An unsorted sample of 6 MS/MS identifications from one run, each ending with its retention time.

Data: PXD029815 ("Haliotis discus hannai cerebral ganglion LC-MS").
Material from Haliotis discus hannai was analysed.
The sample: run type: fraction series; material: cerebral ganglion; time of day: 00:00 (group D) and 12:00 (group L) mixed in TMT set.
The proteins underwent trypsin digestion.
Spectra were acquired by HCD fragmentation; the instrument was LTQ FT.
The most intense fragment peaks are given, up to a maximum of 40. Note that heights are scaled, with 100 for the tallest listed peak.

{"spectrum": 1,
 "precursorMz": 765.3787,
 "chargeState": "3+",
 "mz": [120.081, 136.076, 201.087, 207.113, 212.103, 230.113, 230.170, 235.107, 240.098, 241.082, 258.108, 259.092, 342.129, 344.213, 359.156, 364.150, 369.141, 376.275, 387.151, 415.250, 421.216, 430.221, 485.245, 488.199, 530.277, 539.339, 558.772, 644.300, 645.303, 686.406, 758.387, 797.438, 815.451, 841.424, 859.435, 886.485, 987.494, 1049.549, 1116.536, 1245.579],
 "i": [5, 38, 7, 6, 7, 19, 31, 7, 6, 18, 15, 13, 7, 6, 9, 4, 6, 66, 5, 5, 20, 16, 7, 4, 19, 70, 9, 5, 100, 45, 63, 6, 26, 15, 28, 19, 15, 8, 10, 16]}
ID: (+229.16)-NADDITQEEYAEFYK(+229.16) (0.99)
Marked peaks: 376.275 y1; 539.339 y2; 686.406 y3; 815.451 y4; 886.485 y5; 1049.549 y6; 344.213 b1; 415.250 b2; 530.277 b3; 645.303 b4; 758.387 b5; 859.435 b6; 987.494 b7; 1116.536 b8; 1245.579 b9; 797.438 y4-18; 841.424 b6-18; 201.087 int. AE; 207.113 int. YA-28; 212.103 int. TQ-18; 230.113 int. TQ; 235.107 int. YA; 240.098 int. QE-18; 241.082 int. EE-18; 258.108 int. QE; 259.092 int. EE; 359.156 int. TQE; 364.150 int. EYA; 369.141 int. QEE-18; 387.151 int. QEE; 488.199 int. TQEE; 120.081 F immonium; 136.076 Y immonium; 230.170 cleaved tag
Elution time: 62.9 minutes

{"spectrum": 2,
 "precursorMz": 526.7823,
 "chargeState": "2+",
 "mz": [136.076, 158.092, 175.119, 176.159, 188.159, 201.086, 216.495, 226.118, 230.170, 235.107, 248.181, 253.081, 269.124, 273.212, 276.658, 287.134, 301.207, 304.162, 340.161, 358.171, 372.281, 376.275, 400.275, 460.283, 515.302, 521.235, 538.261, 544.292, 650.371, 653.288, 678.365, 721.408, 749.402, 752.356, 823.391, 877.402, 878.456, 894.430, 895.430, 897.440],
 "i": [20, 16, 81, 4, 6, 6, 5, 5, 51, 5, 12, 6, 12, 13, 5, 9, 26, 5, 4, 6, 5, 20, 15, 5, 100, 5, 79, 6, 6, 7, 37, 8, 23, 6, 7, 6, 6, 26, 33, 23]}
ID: (+229.16)-AVDYAER (0.99)
Marked peaks: 175.119 y1; 304.162 y2; 538.261 y4; 653.288 y5; 752.356 y6; 301.207 b1; 400.275 b2; 515.302 b3; 678.365 b4; 749.402 b5; 158.092 y1-17; 287.134 y2-17; 358.171 y3-17; 521.235 y4-17; 273.212 a1; 372.281 a2; 650.371 a4; 721.408 a5; 201.086 int. AE; 235.107 int. YA; 136.076 Y immonium; 230.170 cleaved tag
Elution time: 15.4 minutes

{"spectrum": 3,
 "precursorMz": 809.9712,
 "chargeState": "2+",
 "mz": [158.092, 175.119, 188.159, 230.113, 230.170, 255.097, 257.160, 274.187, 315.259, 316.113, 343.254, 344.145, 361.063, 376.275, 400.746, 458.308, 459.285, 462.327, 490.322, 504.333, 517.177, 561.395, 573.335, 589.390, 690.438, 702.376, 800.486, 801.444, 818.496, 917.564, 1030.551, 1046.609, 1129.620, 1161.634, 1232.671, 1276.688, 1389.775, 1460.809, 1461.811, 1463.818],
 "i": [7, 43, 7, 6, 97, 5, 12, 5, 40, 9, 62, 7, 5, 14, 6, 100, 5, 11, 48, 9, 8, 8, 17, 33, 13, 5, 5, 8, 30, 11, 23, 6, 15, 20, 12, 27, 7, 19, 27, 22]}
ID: (+229.16)-LFVTQVEDALVR (0.99)
Marked peaks: 175.119 y1; 274.187 y2; 458.308 y4; 573.335 y5; 702.376 y6; 801.444 y7; 1030.551 y9; 1129.620 y10; 1276.688 y11; 343.254 b1; 490.322 b2; 589.390 b3; 690.438 b4; 818.496 b5; 917.564 b6; 1046.609 b7; 1161.634 b8; 1232.671 b9; 158.092 y1-17; 257.160 y2-17; 800.486 b5-18; 315.259 a1; 462.327 a2; 561.395 a3; 230.113 int. TQ; 316.113 int. EDA; 344.145 int. VED; 230.170 cleaved tag
Elution time: 88.6 minutes

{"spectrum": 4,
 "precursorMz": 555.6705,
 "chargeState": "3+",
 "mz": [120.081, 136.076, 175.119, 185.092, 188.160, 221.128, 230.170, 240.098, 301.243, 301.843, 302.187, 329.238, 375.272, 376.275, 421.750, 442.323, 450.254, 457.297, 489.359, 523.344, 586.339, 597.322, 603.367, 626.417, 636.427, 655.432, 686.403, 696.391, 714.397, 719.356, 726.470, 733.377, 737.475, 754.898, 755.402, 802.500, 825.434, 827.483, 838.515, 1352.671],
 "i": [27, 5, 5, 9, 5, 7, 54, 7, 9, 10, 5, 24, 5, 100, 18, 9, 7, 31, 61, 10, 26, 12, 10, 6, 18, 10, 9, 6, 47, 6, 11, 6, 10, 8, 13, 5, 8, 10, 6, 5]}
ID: (+229.16)-VQEQLTTFLK(+229.16) (0.99)
Marked peaks: 376.275 y1; 489.359 y2; 636.427 y3; 737.475 y4; 838.515 y5; 329.238 b1; 457.297 b2; 586.339 b3; 714.397 b4; 827.483 b5; 696.391 b4-18; 301.243 a1; 686.403 a4; 120.081 F immonium; 230.170 cleaved tag
Elution time: 76.9 minutes

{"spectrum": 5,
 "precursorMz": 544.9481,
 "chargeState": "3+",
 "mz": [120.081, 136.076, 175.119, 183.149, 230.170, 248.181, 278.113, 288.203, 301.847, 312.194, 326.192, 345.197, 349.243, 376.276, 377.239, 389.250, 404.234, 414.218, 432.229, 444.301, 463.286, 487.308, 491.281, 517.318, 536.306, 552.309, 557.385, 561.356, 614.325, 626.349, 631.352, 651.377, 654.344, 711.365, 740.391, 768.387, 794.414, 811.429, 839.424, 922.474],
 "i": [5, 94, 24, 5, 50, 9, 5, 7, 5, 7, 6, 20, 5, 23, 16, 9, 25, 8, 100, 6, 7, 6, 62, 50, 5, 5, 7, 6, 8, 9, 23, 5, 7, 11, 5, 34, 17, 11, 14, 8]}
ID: (+229.16)-FNYGGAYNQTIR (0.99)
Marked peaks: 175.119 y1; 288.203 y2; 389.250 y3; 631.352 y5; 794.414 y6; 922.474 y8; 377.239 b1; 491.281 b2; 654.344 b3; 711.365 b4; 768.387 b5; 839.424 b6; 614.325 y5-17; 349.243 a1; 463.286 a2; 626.349 a3; 740.391 a5; 811.429 a6; 278.113 int. NY; 120.081 F immonium; 136.076 Y immonium; 230.170 cleaved tag
Elution time: 45.3 minutes

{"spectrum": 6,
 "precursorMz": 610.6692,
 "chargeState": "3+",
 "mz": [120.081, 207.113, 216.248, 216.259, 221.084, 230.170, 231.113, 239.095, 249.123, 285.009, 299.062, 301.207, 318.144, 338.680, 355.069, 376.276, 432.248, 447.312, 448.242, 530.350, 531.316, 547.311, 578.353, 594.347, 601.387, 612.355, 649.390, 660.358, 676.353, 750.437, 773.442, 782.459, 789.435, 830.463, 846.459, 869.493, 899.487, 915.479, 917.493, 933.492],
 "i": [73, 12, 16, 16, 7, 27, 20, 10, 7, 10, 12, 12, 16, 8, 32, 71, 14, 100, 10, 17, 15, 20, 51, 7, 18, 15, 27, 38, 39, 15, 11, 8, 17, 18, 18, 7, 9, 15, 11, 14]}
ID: (+229.16)-AM(+15.99)VELGSFTAMAK(+229.16) (0.99)
Marked peaks: 376.276 y1; 447.312 y2; 578.353 y3; 649.390 y4; 750.437 y5; 301.207 b1; 448.242 b2; 547.311 b3; 676.353 b4; 789.435 b5; 846.459 b6; 933.492 b7; 612.355 b4-64; 782.459 b6-64; 869.493 b7-64; 915.479 b7-18; 231.113 int. FT-18; 249.123 int. FT; 120.081 F immonium; 230.170 cleaved tag
Elution time: 72.0 minutes